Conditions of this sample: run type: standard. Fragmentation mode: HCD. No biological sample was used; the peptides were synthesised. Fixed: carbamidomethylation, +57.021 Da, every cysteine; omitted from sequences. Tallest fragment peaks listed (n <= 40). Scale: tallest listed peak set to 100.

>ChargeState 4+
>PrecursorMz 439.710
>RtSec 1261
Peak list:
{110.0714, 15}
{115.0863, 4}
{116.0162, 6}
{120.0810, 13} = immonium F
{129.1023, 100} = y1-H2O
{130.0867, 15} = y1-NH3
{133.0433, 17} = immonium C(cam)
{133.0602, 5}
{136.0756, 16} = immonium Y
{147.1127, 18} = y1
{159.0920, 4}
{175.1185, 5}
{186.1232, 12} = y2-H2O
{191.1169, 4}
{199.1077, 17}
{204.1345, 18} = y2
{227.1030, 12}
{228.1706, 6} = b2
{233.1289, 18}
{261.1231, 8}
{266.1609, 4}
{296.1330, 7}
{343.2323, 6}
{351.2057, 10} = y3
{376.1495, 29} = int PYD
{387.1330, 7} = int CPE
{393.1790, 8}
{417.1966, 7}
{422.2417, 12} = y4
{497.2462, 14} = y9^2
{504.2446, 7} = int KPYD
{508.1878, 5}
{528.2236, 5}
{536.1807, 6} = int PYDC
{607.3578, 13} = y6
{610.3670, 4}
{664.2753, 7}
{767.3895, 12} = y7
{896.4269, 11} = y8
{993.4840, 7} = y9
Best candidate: VKPYDCPECGKAFGK (99%)
Chemical formula: C77H118N20O23S2
Backbone bonds with an ion: 9 of 14
Precursor neutral mass: 1754.811 Da
Order taken from the database: V1-K2, P3-C6, G10-K11